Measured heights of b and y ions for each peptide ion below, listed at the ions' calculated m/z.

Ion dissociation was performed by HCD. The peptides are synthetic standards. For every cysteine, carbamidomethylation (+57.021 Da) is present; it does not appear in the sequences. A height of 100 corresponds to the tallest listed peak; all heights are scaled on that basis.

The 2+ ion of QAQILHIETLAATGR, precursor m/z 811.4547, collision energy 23
175.119 | 4 "y1" / 200.103 | 5 "b2" / 232.140 | 4 "y2" / 328.162 | 33 "b3" / 333.188 | 12 "y3"
404.225 | 8 "y4" / 441.246 | 39 "b4" / 475.262 | 13 "y5" / 534.793 | 9 "y10(2+)" / 554.330 | 29 "b5"
588.346 | 5 "y6" / 591.336 | 10 "y11(2+)" / 647.878 | 13 "y12(2+)" / 689.394 | 16 "y7" / 691.389 | 35 "b6"
711.907 | 42 "y13(2+)" / 747.425 | 17 "y14(2+)" / 804.473 | 32 "b7" / 818.437 | 57 "y8" / 931.521 | 46 "y9"
933.515 | 8 "b8" / 1068.580 | 100 "y10" / 1147.647 | 4 "b10" / 1181.664 | 63 "y11" / 1218.684 | 5 "b11"
1294.748 | 18 "y12" / 1422.806 | 5 "y13"

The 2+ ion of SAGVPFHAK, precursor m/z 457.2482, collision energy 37
147.113 | 3 "y1" / 159.076 | 61 "b2" / 216.098 | 100 "b3" / 218.150 | 11 "y2" / 300.169 | 13 "y5(2+)"
315.166 | 2 "b4" / 355.209 | 58 "y3" / 502.277 | 14 "y4" / 599.330 | 72 "y5" / 698.398 | 2 "y6"
755.420 | 10 "y7" / 826.457 | 1 "y8"

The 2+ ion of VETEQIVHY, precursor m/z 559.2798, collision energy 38
182.081 | 3 "y1" / 229.118 | 37 "b2" / 319.140 | 100 "y2" / 330.166 | 4 "b3" / 418.208 | 26 "y3"
459.209 | 1 "b4" / 531.293 | 10 "y4" / 587.267 | 1 "b5" / 659.351 | 8 "y5" / 700.351 | 1 "b6"
788.394 | 5 "y6" / 889.441 | 16 "y7" / 1018.484 | 4 "y8"

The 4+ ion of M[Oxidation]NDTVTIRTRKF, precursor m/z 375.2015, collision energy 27
166.086 | 27 "y1" / 262.086 | 4 "b2" / 294.181 | 6 "y2" / 307.859 | 6 "y7(3+)" / 340.882 | 3 "y8(3+)"
354.219 | 3 "y5(2+)" / 410.761 | 9 "y6(2+)" / 461.285 | 100 "y7(2+)" / 478.160 | 12 "b4" / 510.819 | 22 "y8(2+)"
561.343 | 4 "y9(2+)"

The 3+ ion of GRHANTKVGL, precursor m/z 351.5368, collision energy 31
132.102 | 48 "y1" / 176.098 | 66 "b3(2+)" / 189.123 | 32 "y2" / 211.617 | 8 "b4(2+)" / 214.130 | 83 "b2"
268.638 | 25 "b5(2+)" / 319.162 | 11 "b6(2+)" / 351.189 | 100 "b3" / 383.209 | 10 "b7(2+)" / 416.287 | 12 "y4"
422.226 | 30 "b4" / 432.744 | 15 "b8(2+)" / 536.269 | 25 "b5" / 637.316 | 32 "b6" / 765.411 | 13 "b7"

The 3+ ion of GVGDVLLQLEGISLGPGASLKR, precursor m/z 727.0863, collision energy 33
157.097 | 47 "b2" / 175.119 | 17 "y1" / 214.119 | 12 "b3" / 303.214 | 6 "y2" / 329.146 | 49 "b4"
364.724 | 28 "y7(2+)" / 393.235 | 24 "y8(2+)" / 416.298 | 4 "y3" / 428.214 | 27 "b5" / 449.777 | 7 "y9(2+)"
493.293 | 12 "y10(2+)" / 503.330 | 11 "y4" / 541.298 | 19 "b6" / 549.835 | 3 "y11(2+)" / 574.367 | 6 "y5"
578.346 | 15 "y12(2+)" / 631.389 | 10 "y6" / 642.867 | 16 "y13(2+)" / 654.382 | 14 "b7" / 699.409 | 32 "y14(2+)"
728.441 | 59 "y7" / 763.438 | 41 "y15(2+)" / 782.441 | 5 "b8" / 785.463 | 100 "y8" / 819.981 | 64 "y16(2+)"
876.523 | 51 "y17(2+)" / 895.525 | 2 "b9" / 898.547 | 24 "y9" / 926.057 | 17 "y18(2+)" / 983.570 | 7 "y19(2+)"
985.579 | 67 "y10" / 1003.070 | 2 "b21(2+)" / 1012.081 | 53 "y20(2+)" / 1024.567 | 3 "b10" / 1081.589 | 3 "b11"
1098.663 | 8 "y11" / 1155.684 | 36 "y12" / 1194.673 | 2 "b12" / 1281.705 | 2 "b13" / 1284.727 | 26 "y13"
1397.811 | 19 "y14" / 1525.870 | 7 "y15" / 1638.954 | 2 "y16"